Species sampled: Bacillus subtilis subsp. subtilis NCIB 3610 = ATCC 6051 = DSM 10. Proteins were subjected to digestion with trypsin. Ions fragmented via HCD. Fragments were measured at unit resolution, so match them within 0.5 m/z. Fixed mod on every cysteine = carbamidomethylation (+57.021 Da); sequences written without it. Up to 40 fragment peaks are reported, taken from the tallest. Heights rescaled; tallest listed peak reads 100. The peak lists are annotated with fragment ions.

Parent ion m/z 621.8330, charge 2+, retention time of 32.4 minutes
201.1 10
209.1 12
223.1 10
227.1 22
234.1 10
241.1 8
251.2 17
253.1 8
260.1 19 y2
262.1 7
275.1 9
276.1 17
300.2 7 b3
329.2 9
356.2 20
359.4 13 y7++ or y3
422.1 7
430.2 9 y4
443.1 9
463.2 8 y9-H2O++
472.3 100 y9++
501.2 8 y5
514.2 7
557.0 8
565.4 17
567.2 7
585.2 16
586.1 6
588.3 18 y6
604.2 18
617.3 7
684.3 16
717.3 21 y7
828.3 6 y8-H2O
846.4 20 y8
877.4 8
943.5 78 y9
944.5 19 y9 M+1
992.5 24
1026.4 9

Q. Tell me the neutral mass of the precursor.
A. Neutral mass = 2 × (m/z − 1.00728) = 1241.651 Da.

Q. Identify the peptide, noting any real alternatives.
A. GLEPEESAAVIK
Chance of being right: 0.99

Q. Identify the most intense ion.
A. The annotation at m/z 472.3 is y9++, which stands for the last 9 residues (PEESAAVIK), charge 2+.

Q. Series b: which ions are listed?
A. b3.